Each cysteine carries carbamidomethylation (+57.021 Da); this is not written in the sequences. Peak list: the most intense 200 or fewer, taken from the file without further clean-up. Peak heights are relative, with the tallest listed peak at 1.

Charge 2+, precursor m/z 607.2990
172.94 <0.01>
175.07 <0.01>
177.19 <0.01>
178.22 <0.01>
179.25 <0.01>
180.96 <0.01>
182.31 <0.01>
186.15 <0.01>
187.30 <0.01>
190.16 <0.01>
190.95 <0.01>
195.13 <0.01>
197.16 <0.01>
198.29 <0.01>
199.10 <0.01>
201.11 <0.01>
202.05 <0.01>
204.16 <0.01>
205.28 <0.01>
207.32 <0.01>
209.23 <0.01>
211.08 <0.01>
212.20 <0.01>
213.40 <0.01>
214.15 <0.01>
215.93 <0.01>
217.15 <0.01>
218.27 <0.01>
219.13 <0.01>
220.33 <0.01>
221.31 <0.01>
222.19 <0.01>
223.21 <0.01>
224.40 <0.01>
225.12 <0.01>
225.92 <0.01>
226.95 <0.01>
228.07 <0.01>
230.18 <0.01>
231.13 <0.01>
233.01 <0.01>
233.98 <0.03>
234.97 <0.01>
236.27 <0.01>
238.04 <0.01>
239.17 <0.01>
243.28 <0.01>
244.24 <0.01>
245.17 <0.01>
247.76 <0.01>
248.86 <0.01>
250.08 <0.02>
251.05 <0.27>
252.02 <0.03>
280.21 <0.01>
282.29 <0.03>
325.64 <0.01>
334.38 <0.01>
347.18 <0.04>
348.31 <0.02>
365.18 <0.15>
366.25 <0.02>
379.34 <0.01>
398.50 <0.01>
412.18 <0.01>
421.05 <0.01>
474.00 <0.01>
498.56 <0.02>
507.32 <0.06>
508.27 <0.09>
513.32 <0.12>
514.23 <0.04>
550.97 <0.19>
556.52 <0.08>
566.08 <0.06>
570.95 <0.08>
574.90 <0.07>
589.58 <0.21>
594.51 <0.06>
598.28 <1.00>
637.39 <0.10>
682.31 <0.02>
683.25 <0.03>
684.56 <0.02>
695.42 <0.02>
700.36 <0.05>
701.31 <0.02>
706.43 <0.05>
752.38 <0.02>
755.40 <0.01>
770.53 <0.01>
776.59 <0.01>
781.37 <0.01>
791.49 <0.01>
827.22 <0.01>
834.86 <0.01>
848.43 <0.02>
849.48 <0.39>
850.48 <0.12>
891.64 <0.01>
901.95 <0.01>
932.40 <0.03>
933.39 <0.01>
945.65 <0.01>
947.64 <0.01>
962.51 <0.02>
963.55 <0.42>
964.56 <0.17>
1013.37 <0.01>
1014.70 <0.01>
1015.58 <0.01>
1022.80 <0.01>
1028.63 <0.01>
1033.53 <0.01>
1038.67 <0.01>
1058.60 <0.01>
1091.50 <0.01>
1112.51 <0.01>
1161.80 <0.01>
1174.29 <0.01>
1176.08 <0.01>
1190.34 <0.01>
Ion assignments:
- 598.28: precursor-H2O++
- 963.55: y8+
- 849.48: y7+
- 251.05: b2+
- 550.97: y9++
- 964.56: y8+ iso1
- 365.18: b3+
- 850.48: y7+ iso1
- 637.39: y5+
- 508.27: y4+
- 706.43: b6+
- 347.18: b3-H2O+
- 282.29: y2+
- 932.40: b8+
- 366.25: b3+ iso1
- 933.39: b8+ iso1
Peptide call: IHNPDEPETR(+6)
Est. probability: 99%
Monoisotopic mass: 1212.5830 Da; Protein: C2 domain-containing protein 5 (C2CD5, Q86YS7); Position in protein: 379-388; Observed mass: 1212.583 Da; Order not shown by the fragments: P4-D5, P7-E8, T9-R10

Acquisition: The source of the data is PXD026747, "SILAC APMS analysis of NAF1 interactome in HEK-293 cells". The sample under study is from Homo sapiens. Affinity purification of GFP-tagged H/ACA RNP proteins (NAF1, NHP2, GAR1) from inducible HEK293 cells with SILAC labelling against control cells without the tagged protein. The aim is to map the interactome and the assembly intermediates of box H/ACA RNPs. Sample details: strain: Flp-In T-REx 293; material: cells; time: 3 h induction. Proteins were subjected to digestion with trypsin. Spectra were acquired on LTQ Orbitrap Elite. Expect fragment mass errors of up to 0.5 m/z.